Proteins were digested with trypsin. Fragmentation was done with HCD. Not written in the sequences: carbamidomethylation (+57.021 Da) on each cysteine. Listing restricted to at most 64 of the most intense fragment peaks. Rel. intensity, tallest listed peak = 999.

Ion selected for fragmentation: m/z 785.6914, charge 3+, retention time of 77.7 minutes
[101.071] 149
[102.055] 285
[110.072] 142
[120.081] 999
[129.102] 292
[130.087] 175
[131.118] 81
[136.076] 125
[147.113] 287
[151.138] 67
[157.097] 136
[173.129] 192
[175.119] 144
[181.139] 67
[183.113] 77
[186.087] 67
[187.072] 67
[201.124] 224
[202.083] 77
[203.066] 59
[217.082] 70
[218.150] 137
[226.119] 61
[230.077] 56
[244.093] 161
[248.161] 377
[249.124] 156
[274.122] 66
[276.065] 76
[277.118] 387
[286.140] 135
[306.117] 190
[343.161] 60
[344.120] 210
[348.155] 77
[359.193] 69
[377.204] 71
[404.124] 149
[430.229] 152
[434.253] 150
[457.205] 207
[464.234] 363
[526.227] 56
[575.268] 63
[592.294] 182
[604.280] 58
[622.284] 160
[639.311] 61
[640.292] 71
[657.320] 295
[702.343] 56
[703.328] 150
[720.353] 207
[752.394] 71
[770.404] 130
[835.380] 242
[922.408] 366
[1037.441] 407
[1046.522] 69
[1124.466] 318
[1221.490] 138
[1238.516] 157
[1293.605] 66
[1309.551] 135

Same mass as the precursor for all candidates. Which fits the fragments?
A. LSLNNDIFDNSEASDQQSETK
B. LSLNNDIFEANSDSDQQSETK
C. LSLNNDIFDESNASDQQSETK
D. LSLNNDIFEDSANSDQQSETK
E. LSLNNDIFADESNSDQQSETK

B (LSLNNDIFEANSDSDQQSETK).

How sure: 99%
Marked peaks: 101.071 = Imm-Q, 102.055 = Imm-E, 120.081 = Imm-F, 129.102 = y1-H2O, 130.087 = y1-NH3, 147.113 = y1, 173.129 = a2, 183.113 = b2-H2O, 186.087 = AN internal, 201.124 = b2, 202.083 = NS internal, 203.066 = SD internal, 217.082 = SE internal, 230.077 = ND internal, 244.093 = DQ internal, 248.161 = y2, 249.124 = FE-CO internal, 277.118 = FE internal, 343.161 = NDI internal, 344.120 = NND internal, 348.155 = FEA internal, 359.193 = y3-H2O, 377.204 = y3, 457.205 = LNND internal, 464.234 = y4, 575.268 = y5-NH3, 592.294 = y5, 639.311 = b6-H2O, 640.292 = b6-NH3, 657.320 = b6, 702.343 = y6-H2O, 703.328 = y6-NH3, 720.353 = y6, 752.394 = b7-H2O, 770.404 = b7, 835.380 = y7, 922.408 = y8, 1037.441 = y9, 1046.522 = b9, 1124.466 = y10, 1221.490 = y11-NH3, 1238.516 = y11, 1309.551 = y12